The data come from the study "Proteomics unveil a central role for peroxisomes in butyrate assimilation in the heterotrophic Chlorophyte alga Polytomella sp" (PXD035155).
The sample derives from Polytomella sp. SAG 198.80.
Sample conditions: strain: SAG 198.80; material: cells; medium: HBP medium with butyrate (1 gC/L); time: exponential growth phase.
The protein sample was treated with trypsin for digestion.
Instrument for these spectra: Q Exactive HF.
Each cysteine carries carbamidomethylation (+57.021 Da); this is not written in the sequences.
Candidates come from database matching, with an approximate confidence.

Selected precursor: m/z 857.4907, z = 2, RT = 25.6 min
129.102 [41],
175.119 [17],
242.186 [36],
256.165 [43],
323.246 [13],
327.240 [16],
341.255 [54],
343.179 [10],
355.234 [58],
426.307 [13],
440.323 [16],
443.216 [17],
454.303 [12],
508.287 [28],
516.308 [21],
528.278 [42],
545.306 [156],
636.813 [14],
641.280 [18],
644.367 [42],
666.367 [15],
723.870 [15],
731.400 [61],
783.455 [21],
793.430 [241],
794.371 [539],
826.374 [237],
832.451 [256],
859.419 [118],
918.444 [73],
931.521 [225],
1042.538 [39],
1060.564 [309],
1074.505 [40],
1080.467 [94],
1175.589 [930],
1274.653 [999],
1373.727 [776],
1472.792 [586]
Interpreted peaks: 175.119 y1 +R, 545.306 y5, 644.367 y6 +V, 731.400 y7 +S, 832.451 y8 +T, 931.521 y9 +V, 1060.564 y10 +E, 1175.589 y11 +D, 1274.653 y12 +V, 1373.727 y13 +V, 1472.792 y14 +V, 242.186 b2 +IK, 341.255 b3 +V, 440.323 b4 +V, 783.455 b7 +VDE, 528.278 y5-NH3, 323.246 b3-H2O, 327.240 internal KVV, 426.307 internal KVVV, 443.216 internal VVDE
Peptide candidates:
#1 IKVVVDEVTSVPSVSR	0.99
Modified residues: none
Elemental formula: C75H132N20O25
Theoretical neutral mass: 1712.9672 Da
Mass error: -0.2 ppm
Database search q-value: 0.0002
Precursor neutral mass: 1712.967 Da